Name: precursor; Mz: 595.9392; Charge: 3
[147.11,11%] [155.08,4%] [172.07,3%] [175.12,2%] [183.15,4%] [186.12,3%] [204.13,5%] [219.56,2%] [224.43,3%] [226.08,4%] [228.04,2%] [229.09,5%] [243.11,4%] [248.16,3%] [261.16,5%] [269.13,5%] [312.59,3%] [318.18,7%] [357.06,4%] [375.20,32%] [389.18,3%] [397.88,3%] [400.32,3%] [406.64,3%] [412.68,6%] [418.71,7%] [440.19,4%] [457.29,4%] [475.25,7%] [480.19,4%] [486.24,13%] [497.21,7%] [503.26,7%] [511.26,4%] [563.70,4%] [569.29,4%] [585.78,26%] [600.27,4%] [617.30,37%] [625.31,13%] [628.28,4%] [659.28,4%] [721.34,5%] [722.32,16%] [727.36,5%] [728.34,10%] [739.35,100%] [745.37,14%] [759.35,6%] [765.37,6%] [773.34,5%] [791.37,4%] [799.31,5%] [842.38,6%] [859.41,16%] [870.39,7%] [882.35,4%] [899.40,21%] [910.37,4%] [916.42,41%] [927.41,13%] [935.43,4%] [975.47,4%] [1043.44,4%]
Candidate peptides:
1) KGGPGGGGGNMGNQNQGGGGK - 99%
Share of listed intensity explained: 71%
Order not shown by the fragments: K1-G2, G3-G7
Annotation: 147.11 is y1, 155.08 is int(GP), 172.07 is int(GN), 186.12 is b2, 204.13 is y2, 229.09 is int(GGN), 243.11 is int(NQ), 261.16 is y3, 269.13 is int(GGPG), 318.18 is y4, 375.20 is y5, 486.24 is y6-NH3, 503.26 is y6, 511.26 is b7, 600.27 is y7-NH3, 617.30 is y7, 625.31 is b9, 721.34 is b10-H2O, 722.32 is b10-NH3, 728.34 is y8-NH3, 739.35 is b10, 745.37 is y8, 842.38 is y9-NH3, 859.41 is y9, 870.39 is b11, 899.40 is y10-NH3, 910.37 is b12-NH3, 916.42 is y10, 927.41 is b12

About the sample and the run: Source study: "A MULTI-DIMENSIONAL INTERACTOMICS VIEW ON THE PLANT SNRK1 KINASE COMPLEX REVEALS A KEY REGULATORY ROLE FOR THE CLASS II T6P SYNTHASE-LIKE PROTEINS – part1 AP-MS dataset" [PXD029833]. Sample: Arabidopsis thaliana. Digestion protease: trypsin.